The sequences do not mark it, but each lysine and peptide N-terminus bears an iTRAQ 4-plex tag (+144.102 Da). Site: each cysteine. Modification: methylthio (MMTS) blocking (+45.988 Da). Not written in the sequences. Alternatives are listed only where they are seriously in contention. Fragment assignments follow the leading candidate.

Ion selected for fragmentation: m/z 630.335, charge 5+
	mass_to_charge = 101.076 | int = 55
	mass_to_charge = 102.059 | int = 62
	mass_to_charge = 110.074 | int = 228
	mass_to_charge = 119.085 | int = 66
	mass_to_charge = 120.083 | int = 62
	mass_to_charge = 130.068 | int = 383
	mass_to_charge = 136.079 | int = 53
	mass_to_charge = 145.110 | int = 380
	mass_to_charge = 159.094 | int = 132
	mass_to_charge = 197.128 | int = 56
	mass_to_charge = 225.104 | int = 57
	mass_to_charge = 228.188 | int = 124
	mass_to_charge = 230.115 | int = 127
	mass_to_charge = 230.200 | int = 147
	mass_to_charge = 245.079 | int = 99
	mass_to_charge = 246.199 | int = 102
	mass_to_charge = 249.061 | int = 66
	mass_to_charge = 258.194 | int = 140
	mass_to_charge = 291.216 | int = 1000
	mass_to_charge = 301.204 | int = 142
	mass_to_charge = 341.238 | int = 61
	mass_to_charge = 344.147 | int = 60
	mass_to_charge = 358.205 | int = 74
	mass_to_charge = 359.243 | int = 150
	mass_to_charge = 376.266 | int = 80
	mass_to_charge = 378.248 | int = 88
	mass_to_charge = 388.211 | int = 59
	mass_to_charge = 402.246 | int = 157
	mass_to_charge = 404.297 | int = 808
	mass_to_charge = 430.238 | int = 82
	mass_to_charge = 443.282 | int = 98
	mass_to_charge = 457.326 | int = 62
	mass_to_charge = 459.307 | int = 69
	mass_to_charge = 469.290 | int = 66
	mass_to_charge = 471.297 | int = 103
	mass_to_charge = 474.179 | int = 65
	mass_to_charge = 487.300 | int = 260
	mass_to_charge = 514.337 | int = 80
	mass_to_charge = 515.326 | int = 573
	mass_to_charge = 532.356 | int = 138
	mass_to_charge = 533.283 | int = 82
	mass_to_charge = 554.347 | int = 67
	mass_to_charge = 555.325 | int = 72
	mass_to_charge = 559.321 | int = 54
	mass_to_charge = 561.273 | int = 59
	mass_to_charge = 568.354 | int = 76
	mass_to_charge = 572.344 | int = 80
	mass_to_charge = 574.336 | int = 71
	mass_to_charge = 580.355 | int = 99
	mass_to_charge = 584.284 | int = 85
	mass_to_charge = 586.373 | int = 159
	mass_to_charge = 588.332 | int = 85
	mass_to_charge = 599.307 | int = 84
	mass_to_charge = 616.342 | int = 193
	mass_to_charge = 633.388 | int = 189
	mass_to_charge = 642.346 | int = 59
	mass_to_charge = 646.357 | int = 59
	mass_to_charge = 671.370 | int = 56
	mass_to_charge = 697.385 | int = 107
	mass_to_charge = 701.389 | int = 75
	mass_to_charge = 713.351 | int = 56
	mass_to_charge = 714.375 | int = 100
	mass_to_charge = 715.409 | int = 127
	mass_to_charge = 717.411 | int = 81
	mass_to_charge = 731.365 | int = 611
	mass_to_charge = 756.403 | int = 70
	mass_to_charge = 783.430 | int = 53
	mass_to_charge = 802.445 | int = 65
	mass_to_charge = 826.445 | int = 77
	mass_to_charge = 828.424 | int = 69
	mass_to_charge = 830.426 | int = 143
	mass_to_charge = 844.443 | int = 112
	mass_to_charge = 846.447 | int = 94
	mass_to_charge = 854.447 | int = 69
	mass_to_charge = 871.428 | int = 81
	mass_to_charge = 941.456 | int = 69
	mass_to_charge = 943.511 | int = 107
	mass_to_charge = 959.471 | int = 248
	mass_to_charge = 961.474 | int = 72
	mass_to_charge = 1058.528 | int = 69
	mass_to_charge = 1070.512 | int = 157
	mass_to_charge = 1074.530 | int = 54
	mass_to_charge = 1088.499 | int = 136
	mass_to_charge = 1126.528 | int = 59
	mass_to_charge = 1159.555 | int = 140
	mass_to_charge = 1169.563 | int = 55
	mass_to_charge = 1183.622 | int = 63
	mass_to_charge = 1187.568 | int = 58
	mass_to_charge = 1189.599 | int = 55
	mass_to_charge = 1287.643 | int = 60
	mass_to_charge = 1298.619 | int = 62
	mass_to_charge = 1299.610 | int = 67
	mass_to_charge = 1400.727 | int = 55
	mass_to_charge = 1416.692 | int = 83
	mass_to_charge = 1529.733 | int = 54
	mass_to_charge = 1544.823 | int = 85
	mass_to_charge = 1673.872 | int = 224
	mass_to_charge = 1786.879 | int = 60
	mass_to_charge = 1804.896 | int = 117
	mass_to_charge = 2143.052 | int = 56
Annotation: 291.22: y1, 404.30: y2, 532.36: y3, 258.19: b1, 359.24: b2, 487.30: b3, 616.34: b4, 731.37: b5, 844.44: b6, 959.47: b7, 1159.56: b9, 1544.82: b11, 1673.87: b12, 1804.90: b13, 2143.05: b16, 515.33: y3-NH3, 469.29: b3-H2O, 599.31: b4-NH3, 713.35: b5-H2O, 826.45: b6-H2O, 941.46: b7-H2O, 1070.51: b8-H2O, 828.42: b12-H2O²⁺, 1786.88: b13-H2O, 230.20: a1, 459.31: a3, 230.12: int(TQ), 402.25: int(KE), 457.33: int(ALK), 474.18: int(TQED), 533.28: int(KEM), 110.07: imm. H, 159.09: imm. W, 145.11: intact tag
Assignment: ITQEDLDEALKEMHSNWSVTQLK
Probability: 0.99
Chemical formula: C129[13C]9H223N34[15N]3O44S
Bonds covered: 15 of 22
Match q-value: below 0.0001
From protein: Probable inorganic carbon transporter subunit DabA (dabA, B5ERS0)
Protein positions: 78-100

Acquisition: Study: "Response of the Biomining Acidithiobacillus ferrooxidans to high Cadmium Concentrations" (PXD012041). The sample was prepared from Acidithiobacillus ferrooxidans ATCC 53993. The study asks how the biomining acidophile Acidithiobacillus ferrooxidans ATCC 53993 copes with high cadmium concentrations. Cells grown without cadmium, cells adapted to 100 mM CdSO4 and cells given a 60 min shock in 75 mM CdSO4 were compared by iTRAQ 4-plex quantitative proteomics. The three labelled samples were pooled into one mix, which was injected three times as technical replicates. Conditions of this sample: strain: ATCC 53993; material: cells; itraq mix: control (114), adapted to 100 mM CdSO4 (115), 60 min shock in 75 mM CdSO4 (116). Digestion: trypsin. The instrument used was TripleTOF 5600.